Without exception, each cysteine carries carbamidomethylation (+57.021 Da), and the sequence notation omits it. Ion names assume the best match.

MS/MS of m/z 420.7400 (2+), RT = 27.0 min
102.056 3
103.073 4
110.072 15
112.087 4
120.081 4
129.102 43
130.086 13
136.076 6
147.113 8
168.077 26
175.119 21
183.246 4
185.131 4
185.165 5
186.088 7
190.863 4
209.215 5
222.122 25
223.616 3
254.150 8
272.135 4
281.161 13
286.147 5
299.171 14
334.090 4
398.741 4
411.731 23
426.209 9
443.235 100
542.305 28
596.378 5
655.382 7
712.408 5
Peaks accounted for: 112.087 is immonium R-NH3; 168.077 is b2-H2O; 175.119 is y1; 186.088 is b2; 222.122 is y4^2; 254.150 is internal VPG; 272.135 is y2-NH3; 281.161 is b3-H2O; 299.171 is b3; 411.731 is prec-H2O^2; 426.209 is y4-NH3; 443.235 is y4; 542.305 is y5; 655.382 is y6; 712.408 is y7
Best match: QGIVPGNR (high, 99%)
Calculated mass: 839.4613 Da; Precursor mass error: +4.9 ppm; Intensity explained: 68%; Observed mass: 839.465 Da

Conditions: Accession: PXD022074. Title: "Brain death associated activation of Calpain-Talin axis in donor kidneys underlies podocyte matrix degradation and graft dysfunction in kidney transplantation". Sample species: Homo sapiens. Enzyme used for proteolysis: trypsin. Instrument | Q Exactive HF.